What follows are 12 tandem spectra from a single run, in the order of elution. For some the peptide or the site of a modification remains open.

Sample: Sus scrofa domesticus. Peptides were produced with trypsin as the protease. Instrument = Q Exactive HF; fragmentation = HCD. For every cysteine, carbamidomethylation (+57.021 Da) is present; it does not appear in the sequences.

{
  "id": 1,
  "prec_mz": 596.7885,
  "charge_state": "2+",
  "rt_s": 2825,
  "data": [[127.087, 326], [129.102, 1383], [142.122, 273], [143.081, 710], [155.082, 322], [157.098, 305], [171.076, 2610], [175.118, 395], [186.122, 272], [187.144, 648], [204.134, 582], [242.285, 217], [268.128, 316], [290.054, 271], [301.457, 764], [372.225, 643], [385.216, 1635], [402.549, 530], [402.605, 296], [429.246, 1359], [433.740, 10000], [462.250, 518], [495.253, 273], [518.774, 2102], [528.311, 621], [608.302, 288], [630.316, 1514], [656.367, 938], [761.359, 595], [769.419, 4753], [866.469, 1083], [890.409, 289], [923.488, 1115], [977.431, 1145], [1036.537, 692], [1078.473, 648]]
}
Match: ITSEMPQTER at M+1 [fairly confident, 90%]
Molecular formula: C48H82N14O19S
Calculated monoisotopic mass: 1190.5601 Da
Matched intensity: 13%
Backbone bonds with an ion: 6 of 9
Organism: Sus scrofa
Observed mass: 1191.562 Da (M+1 peak)
Fragment matches: 630.32 [y5], 977.43 [y8], 187.14 [a2], 1078.47 [y9], 761.36 [y6], 175.12 [y1], 890.41 [y7]

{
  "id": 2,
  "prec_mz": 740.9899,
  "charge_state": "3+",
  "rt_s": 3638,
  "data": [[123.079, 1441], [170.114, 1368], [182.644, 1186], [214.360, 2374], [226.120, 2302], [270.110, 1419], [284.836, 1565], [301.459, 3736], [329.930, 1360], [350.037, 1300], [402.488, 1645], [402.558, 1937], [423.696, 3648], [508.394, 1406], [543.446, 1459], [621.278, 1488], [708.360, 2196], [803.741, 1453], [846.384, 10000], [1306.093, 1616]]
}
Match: VNSDNAESENVDVPQEDETK at M+2 [tentative, 40%]; or VN[+0.9840]SDNAESENVDVPQEDETK at M+1 [doubtful, 5%]; or VNSDNAESEN[+0.9840]VDVPQEDETK at M+1 [doubtful, 5%]; or VNSDN[+0.9840]AESENVDVPQEDETK at M+1 [doubtful, 5%]
Observed mass: 2219.948 Da (M+2 peak)
Fragment matches (best match): 846.38 [y7], 423.70 [y7++], 621.28 [y5]

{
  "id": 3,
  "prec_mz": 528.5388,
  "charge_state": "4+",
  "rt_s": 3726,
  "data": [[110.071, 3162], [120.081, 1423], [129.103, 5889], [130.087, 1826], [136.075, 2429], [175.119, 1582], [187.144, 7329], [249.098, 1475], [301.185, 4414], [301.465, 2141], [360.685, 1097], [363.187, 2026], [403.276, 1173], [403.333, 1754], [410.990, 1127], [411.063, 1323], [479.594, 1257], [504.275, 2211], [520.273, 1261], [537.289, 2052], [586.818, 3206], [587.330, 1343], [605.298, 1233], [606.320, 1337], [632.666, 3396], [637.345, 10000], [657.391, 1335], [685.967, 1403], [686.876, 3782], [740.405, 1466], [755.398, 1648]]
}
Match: TLKEEHVTVAQLREEATR at M+1 [fairly confident, 90%]
Molecular formula: C89H152N28O31
Calculated monoisotopic mass: 2109.1178 Da
Matched intensity: 50%
Backbone bonds with an ion: 8 of 17
Observed mass: 2110.126 Da (M+1 peak)
Fragment matches: 637.35 [y11++], 187.14 [a2], 686.88 [y12++], 632.67 [y16+++], 586.82 [y10++], 110.07 [immonium H], 537.29 [y9++], 755.40 [y13++], 175.12 [y1], 605.30 [y5], 360.69 [b6-H2O++]

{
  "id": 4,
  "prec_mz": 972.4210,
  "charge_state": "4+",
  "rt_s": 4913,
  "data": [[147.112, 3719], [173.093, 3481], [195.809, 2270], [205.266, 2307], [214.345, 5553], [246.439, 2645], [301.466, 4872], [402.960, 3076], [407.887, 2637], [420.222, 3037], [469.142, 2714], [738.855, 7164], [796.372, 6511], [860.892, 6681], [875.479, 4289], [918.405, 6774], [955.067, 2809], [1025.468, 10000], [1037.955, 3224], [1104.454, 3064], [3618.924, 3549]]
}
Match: TAMSTPHVAEPAENDQDEQDEN[+0.9840]GAEASADLRADAMAK [fairly confident, 90%]
Molecular formula: C155H244N46O67S2
Calculated monoisotopic mass: 3885.6541 Da
Mass error: +0.2 ppm
Matched intensity: 64%
Backbone bonds with an ion: 10 of 36
Organism: Sus scrofa
Observed mass: 3885.655 Da
Fragment matches: 1025.47 [b10], 738.86 [y15++], 918.41 [y18++], 860.89 [y17++], 796.37 [y16++], 875.48 [y8], 147.11 [y1], 173.09 [b2], 1037.96 [y20-H2O++], 1104.45 [y21++], 420.22 [y4]

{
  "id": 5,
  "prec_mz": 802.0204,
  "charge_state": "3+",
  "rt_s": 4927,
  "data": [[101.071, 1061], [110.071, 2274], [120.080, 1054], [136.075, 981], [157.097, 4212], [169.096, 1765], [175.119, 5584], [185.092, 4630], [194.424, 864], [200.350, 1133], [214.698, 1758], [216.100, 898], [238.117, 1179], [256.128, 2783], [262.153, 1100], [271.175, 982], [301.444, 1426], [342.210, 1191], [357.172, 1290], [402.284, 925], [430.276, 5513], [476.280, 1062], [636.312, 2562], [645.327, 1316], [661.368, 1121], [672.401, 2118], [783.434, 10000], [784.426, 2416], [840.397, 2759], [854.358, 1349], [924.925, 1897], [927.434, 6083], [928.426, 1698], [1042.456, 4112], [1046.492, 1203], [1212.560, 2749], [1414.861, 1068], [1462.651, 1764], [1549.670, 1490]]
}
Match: SPATSTDGHSSYGLDSGFCTISR at M+1 [confident, 99%]
Molecular formula: C99H151N29O39S
Calculated monoisotopic mass: 2402.0445 Da
Matched intensity: 57%
Backbone bonds with an ion: 13 of 22
Observed mass: 2403.039 Da (M+1 peak)
Fragment matches: 927.43 [y8], 175.12 [y1], 185.09 [b2], 157.10 [a2], 1042.46 [y9], 256.13 [b3], 840.40 [y7], 1212.56 [y11], 636.31 [y5], 110.07 [immonium H], 169.10 [internal PA], 1462.65 [y13], 1549.67 [y14], 854.36 [b9], 357.17 [b4], 238.12 [b3-H2O], 262.15 [y2], 476.28 [y4], 120.08 [immonium F], 136.08 [immonium Y]

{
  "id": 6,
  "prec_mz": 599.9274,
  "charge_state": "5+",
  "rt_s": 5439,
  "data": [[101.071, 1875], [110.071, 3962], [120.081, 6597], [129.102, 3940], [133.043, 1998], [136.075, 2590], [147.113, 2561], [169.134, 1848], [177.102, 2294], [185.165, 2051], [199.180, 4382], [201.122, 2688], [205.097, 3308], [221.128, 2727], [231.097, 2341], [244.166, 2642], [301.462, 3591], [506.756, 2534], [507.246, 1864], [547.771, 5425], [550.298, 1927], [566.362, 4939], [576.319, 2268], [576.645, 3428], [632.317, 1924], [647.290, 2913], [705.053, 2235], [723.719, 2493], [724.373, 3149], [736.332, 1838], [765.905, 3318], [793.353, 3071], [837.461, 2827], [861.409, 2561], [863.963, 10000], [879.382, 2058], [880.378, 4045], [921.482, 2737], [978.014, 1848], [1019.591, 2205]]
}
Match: LLEAQVATGGVIDPVHSHRVPLAVACQR at M+2 [tentative, 55%]
Observed mass: 2994.601 Da (M+2 peak)
Fragment matches: 863.96 [y15++], 199.18 [a2], 110.07 [immonium H], 765.91 [y13++], 921.48 [y16++], 576.32 [y15+++], 133.04 [immonium C(cam)], 101.07 [immonium Q], 978.01 [y17++]

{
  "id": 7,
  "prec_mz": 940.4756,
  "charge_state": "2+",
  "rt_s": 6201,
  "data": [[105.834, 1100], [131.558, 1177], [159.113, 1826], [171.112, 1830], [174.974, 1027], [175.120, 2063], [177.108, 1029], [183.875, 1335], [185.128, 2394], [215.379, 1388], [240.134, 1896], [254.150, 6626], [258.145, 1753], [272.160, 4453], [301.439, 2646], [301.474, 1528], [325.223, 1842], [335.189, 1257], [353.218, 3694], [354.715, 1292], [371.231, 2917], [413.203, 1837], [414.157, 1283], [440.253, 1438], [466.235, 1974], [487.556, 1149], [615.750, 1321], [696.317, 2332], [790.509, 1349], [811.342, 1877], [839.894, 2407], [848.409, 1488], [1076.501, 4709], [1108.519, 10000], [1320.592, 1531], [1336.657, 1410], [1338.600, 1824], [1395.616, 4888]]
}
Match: LASVLGTEPSLDTEMTSK at M+1 [confident, 99%]
Molecular formula: C79H135N19O31S
Calculated monoisotopic mass: 1877.9292 Da
Matched intensity: 60%
Backbone bonds with an ion: 10 of 17
Observed mass: 1878.937 Da (M+1 peak)
Fragment matches: 1108.52 [y10], 254.15 [b3-H2O], 1395.62 [y13], 272.16 [b3], 353.22 [b4-H2O], 371.23 [b4], 185.13 [b2], 696.32 [y6], 466.24 [y4], 240.13 [internal ASV-H2O], 811.34 [y7], 413.20 [internal PSLD], 171.11 [internal LG], 1338.60 [y12], 258.15 [internal ASV], 1320.59 [y12-H2O], 335.19 [y3]

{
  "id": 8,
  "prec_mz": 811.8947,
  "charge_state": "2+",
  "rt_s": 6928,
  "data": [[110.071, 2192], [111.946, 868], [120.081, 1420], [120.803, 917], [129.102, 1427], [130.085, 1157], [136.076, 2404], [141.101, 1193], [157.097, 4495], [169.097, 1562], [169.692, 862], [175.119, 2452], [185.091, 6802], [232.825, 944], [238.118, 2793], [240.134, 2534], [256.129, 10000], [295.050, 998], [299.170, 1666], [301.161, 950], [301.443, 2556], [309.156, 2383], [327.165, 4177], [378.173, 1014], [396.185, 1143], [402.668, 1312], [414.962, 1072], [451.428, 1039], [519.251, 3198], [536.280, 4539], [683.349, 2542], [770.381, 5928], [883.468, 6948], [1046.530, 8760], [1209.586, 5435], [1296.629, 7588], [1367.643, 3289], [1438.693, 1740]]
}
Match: SPAASYYLSFPYTR [confident, 99%]
Molecular formula: C77H107N17O22
Calculated monoisotopic mass: 1621.7777 Da
Mass error: -1.7 ppm
Matched intensity: 85%
Backbone bonds with an ion: 10 of 13
Observed mass: 1621.775 Da
Fragment matches: 256.13 [b3], 1046.53 [y8], 1296.63 [y10], 883.47 [y7], 185.09 [b2], 770.38 [y6], 1209.59 [y9], 536.28 [y4], 157.10 [a2], 327.17 [b4], 1367.64 [y11], 519.25 [y4-NH3], 238.12 [b3-H2O], 683.35 [y5], 240.13 [internal PAA], 175.12 [y1], 136.08 [immonium Y], 309.16 [b4-H2O], 1438.69 [y12], 299.17 [a4], 169.10 [internal PA], 120.08 [immonium F], 141.10 [internal PA-CO], 396.19 [b5-H2O]

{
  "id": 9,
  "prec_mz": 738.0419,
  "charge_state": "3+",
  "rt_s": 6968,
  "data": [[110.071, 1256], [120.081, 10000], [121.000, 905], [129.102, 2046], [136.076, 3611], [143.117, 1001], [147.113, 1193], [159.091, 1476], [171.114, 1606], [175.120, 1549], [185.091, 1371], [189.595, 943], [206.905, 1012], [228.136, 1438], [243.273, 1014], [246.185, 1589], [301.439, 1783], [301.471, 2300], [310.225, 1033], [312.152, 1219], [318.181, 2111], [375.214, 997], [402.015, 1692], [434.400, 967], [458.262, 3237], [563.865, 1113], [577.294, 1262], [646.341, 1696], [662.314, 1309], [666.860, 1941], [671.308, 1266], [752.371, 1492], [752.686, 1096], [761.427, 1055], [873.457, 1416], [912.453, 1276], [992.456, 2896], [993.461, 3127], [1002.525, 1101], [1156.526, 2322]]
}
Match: AEGGGAEVQLPSLEGGLSTPDVK at M+1 [leaning, 70%]; or IDHTGFSPHAAIYSTRPDVK [doubtful, 20%]
Observed mass: 2211.104 Da (M+1 peak)
Fragment matches (best match): 458.26 [y4], 993.46 [b11-NH3 isotope], 992.46 [b11-NH3], 129.10 [y1-H2O], 646.34 [y6], 246.19 [y2], 228.14 [internal GGL], 873.46 [y9], 912.45 [b10], 671.31 [b8], 147.11 [y1], 1002.53 [y10]

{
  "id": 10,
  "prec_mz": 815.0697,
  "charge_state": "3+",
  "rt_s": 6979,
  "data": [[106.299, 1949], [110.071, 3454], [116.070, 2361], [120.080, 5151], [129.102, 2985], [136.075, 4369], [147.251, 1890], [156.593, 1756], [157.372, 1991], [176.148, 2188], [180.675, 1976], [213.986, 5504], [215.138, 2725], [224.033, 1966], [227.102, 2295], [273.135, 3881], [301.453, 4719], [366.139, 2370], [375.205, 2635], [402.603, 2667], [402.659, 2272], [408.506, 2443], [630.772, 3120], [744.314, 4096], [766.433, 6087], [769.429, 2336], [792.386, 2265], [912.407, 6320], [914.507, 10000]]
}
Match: EREEEAPAYQGPGIPELLSPMK at M+2 [tentative, 55%]
Observed mass: 2442.187 Da (M+2 peak)
Fragment matches: 914.51 [y8], 912.41 [b8], 136.08 [immonium Y], 744.31 [b6], 630.77 [b11++], 129.10 [y1-H2O], 375.21 [y3]

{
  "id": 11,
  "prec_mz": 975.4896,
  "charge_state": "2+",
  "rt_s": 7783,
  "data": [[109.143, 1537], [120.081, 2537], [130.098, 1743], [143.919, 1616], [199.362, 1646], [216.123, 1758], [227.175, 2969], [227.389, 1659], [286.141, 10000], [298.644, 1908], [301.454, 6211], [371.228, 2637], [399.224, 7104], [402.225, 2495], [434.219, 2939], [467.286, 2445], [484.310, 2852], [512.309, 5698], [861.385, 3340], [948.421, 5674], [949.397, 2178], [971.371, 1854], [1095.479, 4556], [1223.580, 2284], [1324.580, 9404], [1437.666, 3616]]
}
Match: LGDLLITQFSGPSADQMR at M+1 [fairly confident, 90%]
Molecular formula: C84H137N23O28S
Calculated monoisotopic mass: 1947.9724 Da
Matched intensity: 68%
Backbone bonds with an ion: 8 of 17
Observed mass: 1948.965 Da (M+1 peak)
Fragment matches: 286.14 [b3], 1324.58 [y12], 399.22 [b4], 512.31 [b5], 948.42 [y9], 1095.48 [y10], 1437.67 [y13], 861.39 [y8], 227.18 [internal LL], 434.22 [y3], 484.31 [a5], 371.23 [a4], 120.08 [immonium F]

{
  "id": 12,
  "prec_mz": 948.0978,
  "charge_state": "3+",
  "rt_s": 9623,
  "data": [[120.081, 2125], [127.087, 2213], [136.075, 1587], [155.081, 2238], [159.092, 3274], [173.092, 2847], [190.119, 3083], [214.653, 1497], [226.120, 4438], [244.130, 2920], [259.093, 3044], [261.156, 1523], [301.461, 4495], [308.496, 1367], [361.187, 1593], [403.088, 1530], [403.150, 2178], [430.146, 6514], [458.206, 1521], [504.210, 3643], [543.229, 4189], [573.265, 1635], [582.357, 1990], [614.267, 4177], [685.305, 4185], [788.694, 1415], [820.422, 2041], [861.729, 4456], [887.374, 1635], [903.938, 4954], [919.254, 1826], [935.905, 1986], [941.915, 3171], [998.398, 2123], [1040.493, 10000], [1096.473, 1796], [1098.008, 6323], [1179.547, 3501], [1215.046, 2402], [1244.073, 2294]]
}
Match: EEPGAYDWSPVVQYVCELEGDRSR at M+1 [fairly confident, 90%]
Molecular formula: C123H181N33O43S
Calculated monoisotopic mass: 2840.2712 Da
Matched intensity: 37%
Backbone bonds with an ion: 6 of 23
Organism: Sus scrofa
Observed mass: 2841.272 Da (M+1 peak)
Fragment matches: 1040.49 [y17++], 1098.01 [y18++], 903.94 [y15++], 861.73 [y22+++], 504.21 [internal PGAYD], 1179.55 [y19++], 159.09 [immonium W], 259.09 [b2], 1215.05 [y20++], 573.27 [y5-NH3], 136.08 [immonium Y]